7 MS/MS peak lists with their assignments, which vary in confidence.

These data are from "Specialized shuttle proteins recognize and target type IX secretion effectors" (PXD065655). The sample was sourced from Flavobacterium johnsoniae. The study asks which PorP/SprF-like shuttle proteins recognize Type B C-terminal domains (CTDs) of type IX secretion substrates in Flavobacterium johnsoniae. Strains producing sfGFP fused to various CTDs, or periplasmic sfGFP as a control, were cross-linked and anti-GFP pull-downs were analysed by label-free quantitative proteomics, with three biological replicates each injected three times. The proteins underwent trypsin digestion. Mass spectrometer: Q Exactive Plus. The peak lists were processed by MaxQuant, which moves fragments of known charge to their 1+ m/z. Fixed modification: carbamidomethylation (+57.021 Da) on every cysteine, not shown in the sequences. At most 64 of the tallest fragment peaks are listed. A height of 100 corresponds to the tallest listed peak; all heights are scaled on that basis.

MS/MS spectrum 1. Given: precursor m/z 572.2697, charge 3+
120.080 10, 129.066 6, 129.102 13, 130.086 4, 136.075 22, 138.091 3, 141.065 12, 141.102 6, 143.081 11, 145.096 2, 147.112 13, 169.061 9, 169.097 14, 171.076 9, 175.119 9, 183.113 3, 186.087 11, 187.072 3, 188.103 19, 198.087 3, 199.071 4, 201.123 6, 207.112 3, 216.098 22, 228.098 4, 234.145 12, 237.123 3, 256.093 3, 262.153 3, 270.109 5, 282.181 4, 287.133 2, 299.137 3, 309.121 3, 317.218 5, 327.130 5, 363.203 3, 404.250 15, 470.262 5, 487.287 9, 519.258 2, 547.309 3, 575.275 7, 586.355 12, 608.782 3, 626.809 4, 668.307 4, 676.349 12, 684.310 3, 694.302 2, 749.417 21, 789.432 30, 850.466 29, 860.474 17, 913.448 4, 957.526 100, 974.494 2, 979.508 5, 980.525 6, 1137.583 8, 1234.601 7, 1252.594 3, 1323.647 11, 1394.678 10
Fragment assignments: no assignments
Peptide matches: no peptide assigned
Observed mass: 1713.787 Da

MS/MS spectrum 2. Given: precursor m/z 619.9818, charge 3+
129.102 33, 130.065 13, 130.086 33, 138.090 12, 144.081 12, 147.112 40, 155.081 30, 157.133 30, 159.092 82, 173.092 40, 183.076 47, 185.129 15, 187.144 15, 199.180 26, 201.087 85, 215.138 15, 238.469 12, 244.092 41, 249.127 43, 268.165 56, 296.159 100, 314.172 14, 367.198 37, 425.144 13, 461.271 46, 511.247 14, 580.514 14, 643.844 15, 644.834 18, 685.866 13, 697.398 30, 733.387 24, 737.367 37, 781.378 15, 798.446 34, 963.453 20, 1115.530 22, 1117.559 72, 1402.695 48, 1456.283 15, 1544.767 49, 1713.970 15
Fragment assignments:
m/z 147.112: y1
m/z 461.271: y4
m/z 697.398: y6
m/z 798.446: y7
m/z 1117.559: y9
m/z 1402.695: y12
m/z 737.367: y13^2
m/z 1544.767: y14
m/z 201.087: b2
m/z 314.172: b3
m/z 129.102: y1-H2O
m/z 130.086: y1-NH3
m/z 183.076: b2-H2O
m/z 296.159: b3-H2O
m/z 367.198: b4-H2O
m/z 173.092: a2
m/z 157.133: AI-CO internal
m/z 185.129: AI internal
m/z 187.144: LT-CO internal
m/z 215.138: LT internal
m/z 244.092: ADG internal
m/z 159.092: immonium W
Peptide matches:
1. EAIAADGLTW[Dioxidation]THVSNLK: 0.85
2. none of these: 0.15
PTMs: dioxidation on W10 | Organism: Flavobacterium johnsoniae | Observed mass: 1856.924 Da

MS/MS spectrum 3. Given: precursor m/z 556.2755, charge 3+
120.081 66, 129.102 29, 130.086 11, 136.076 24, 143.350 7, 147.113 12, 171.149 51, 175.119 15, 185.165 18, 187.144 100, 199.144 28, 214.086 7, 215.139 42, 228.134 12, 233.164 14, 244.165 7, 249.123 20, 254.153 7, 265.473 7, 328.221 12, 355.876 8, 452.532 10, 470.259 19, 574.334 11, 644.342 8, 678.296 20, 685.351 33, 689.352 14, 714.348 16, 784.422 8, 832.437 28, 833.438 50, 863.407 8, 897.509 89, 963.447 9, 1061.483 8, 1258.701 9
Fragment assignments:
m/z 147.113: y1
m/z 574.334: y7
m/z 689.352: y8
m/z 1061.483: y11
m/z 678.296: y13^2
m/z 452.532: y13^3
m/z 199.144: b2
m/z 129.102: y1-H2O
m/z 130.086: y1-NH3
m/z 171.149: a2
m/z 120.081: immonium F
Peptide matches:
1. VVLFM[Oxidation]NEEN[Deamidated]GGKGGAK: 0.85
2. none of these: 0.15
PTMs: oxidation on M5 and deamidation on N9 | Observed mass: 1665.805 Da

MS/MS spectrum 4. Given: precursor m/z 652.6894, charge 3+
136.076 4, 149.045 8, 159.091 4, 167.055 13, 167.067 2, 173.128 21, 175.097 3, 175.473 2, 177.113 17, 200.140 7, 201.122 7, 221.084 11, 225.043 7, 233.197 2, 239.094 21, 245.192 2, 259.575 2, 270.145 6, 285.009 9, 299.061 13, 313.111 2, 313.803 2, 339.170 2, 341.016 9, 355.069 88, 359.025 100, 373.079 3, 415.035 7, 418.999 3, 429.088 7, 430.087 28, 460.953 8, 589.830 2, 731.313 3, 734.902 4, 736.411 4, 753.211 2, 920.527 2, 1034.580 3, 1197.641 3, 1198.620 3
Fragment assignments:
m/z 736.411: y8
m/z 920.527: y10
m/z 1034.580: y11
m/z 1197.641: y12
m/z 734.902: y15^2
m/z 201.122: b2
m/z 270.145: b3-H2O
m/z 173.128: a2
m/z 136.076: immonium Y
Peptide matches:
1. SISSLATVYNALHLAGGPGK: 0.90
PTMs: none | Observed mass: 1955.046 Da | Cleavage: one end was not made by the enzyme

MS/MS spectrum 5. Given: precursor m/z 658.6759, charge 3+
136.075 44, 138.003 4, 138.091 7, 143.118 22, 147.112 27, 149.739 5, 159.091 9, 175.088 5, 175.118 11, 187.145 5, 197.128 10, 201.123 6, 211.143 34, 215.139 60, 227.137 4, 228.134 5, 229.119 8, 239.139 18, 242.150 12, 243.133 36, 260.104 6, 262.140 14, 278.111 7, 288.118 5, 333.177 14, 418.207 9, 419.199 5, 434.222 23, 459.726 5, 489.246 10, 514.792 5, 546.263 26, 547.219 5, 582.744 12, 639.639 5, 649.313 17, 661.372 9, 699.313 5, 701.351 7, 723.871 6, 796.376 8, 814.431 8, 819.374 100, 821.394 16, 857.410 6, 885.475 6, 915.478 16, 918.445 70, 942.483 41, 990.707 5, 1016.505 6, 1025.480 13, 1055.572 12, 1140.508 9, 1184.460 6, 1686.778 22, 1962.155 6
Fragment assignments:
m/z 175.118: y1
m/z 418.207: y3
m/z 546.263: y4
m/z 819.374: y6
m/z 918.445: y7
m/z 459.726: y7^2
m/z 242.150: b2
m/z 701.351: b6
m/z 814.431: b7
m/z 885.475: b8
m/z 942.483: b9
m/z 1055.572: b10
Peptide matches:
1. LQSEKDLAGIVCLQNER at M+1: 0.99
PTMs: only the fixed ones | Organism: Flavobacterium johnsoniae | Observed mass: 1973.006 Da (M+1 peak)

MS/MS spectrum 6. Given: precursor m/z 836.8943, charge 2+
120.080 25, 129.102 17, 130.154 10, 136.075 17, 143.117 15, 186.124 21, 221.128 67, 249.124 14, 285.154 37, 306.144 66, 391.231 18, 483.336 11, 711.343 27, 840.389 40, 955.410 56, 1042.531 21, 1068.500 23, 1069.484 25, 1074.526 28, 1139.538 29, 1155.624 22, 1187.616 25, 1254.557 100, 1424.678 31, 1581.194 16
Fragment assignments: no assignments
Peptide matches: no peptide assigned
Observed mass: 1671.774 Da

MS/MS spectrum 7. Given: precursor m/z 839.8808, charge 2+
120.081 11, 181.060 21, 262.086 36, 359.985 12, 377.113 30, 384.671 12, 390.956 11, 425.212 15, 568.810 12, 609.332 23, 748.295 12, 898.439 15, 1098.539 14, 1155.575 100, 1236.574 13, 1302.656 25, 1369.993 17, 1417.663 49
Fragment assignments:
m/z 425.212: y3
m/z 609.332: y5
m/z 898.439: y7
m/z 1098.539: y9
m/z 1155.575: y10
m/z 1302.656: y11
m/z 1417.663: y12
m/z 262.086: b2
m/z 377.113: b3
m/z 120.081: immonium F
Peptide matches:
1. NM[Oxidation]DFGSLW[Dioxidation]AALSYR: 0.90
PTMs: oxidation on M2 and dioxidation on W8 | Organism: Flavobacterium johnsoniae | Observed mass: 1677.747 Da